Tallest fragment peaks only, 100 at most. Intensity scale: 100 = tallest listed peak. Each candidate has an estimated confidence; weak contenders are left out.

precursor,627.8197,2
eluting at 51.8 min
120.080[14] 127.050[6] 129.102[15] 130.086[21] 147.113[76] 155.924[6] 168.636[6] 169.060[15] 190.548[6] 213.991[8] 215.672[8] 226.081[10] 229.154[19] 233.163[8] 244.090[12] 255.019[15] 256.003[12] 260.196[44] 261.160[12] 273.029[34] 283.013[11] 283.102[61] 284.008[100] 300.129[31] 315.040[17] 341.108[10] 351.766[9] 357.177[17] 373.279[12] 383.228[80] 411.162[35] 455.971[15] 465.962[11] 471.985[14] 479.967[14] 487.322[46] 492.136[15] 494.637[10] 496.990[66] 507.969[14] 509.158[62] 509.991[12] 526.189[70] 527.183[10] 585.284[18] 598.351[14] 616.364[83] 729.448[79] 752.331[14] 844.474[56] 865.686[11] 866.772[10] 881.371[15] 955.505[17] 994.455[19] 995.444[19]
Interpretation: [-17.0265]-QGNQDLENLIK
Chance of being right: 0.99
Modifications: cyclisation to pyroglutamate on the N-terminus
Chemical formula: C53H87N15O20
Cleavages seen: 9 of 10
From protein: Sciellin (SCEL, O95171)
Position in protein: 445-455
Taxon: Homo sapiens
Measured neutral mass: 1253.625 Da
Order taken from the database: Q1-G2
Assigned peaks: y1-H2O 129.10, y1-NH3 130.09, y1 147.11, b2 169.06, QD internal 244.09, y2 260.20, b3 283.10, GNQ internal 300.13, QDL internal 357.18, y3 373.28, b4 411.16, y4 487.32, b5-NH3 509.16, b5 526.19, y5-H2O 598.35, y5 616.36, y6 729.45, y7 844.47, y8-NH3 955.51, b9 995.44

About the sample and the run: Sampled organism(s): Homo sapiens. Fragmentation: HCD.